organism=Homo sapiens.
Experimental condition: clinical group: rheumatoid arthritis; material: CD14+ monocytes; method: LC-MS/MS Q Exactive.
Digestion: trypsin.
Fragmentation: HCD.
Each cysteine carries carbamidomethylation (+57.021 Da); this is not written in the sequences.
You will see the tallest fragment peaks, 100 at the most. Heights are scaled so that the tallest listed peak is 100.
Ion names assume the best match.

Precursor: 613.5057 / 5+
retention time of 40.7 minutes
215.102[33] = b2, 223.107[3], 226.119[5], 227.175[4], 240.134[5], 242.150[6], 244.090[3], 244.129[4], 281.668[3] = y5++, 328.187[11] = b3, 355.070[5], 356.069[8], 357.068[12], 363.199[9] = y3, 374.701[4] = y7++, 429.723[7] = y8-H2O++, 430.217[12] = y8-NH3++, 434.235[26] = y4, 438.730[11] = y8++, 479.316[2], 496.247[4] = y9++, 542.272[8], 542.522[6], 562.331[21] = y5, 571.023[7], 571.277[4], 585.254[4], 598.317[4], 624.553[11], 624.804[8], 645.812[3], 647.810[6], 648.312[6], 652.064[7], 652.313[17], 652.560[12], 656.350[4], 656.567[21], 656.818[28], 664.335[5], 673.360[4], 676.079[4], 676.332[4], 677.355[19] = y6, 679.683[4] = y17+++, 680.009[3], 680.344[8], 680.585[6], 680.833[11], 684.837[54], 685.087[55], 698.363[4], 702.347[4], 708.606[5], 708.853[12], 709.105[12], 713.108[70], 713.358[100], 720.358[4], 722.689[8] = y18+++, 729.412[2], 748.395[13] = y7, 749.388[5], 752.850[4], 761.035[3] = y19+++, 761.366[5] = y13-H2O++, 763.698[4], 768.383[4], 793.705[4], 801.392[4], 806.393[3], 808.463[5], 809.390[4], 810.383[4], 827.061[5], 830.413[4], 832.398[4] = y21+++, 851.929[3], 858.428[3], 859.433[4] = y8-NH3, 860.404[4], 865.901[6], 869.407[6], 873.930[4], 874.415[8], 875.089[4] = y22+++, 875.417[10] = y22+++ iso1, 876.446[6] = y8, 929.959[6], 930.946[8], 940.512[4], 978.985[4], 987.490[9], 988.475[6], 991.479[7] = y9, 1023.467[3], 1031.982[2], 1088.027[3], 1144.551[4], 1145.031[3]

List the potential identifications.
DVLLQVDDERRNAEQYKDQADKASTR 99%